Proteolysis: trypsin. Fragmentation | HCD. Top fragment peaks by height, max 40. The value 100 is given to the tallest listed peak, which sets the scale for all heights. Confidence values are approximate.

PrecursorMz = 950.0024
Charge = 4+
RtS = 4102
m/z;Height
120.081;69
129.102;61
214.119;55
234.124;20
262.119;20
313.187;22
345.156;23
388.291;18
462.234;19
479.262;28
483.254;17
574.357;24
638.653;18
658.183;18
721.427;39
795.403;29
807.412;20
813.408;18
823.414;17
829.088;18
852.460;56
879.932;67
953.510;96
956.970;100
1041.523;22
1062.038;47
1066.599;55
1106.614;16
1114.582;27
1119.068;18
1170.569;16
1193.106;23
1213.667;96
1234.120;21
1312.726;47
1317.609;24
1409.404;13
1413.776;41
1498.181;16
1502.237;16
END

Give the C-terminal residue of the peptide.
The residue is lysine (K).

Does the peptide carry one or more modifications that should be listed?
Yes. Reportable: oxidation on M11.

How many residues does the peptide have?
The peptide is 33 residues long.

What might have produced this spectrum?
  VNVKNEEIDEM[Oxidation]IKEAPGPINFTVFLTMFGEKLK, 0.90

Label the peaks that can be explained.
b17++	956.970
y10	1213.667
y8	953.510
imm. F	120.081
b15++	879.932
y1-H2O	129.102
y7	852.460
y9	1066.599
b2	214.119
y11	1312.726
b19++	1062.038
y12	1413.776
y6	721.427
b21+++	795.403
int PGPIN	479.262
y5	574.357
b11	1317.609
b3	313.187
b9	1041.523
b22-H2O++	1234.120
int NF-CO	234.124
int NF	262.119
int NFTV	462.234
y3	388.291
b22+++	829.088
b20++	1119.068
b7	813.408
b10	1170.569

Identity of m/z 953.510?
m/z 953.510, ion y8, the last 8 residues (TMFGEKLK), charge 1+.

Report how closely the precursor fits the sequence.
Compared with the calculated m/z (949.9940), the error amounts to +8.9 ppm.

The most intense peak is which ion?
m/z 956.970 = b17++; the first 17 residues (VNVKNEEIDEMIKEAPG), charge 2+.

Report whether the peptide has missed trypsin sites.
After K4, K13 and K31; 3 in total.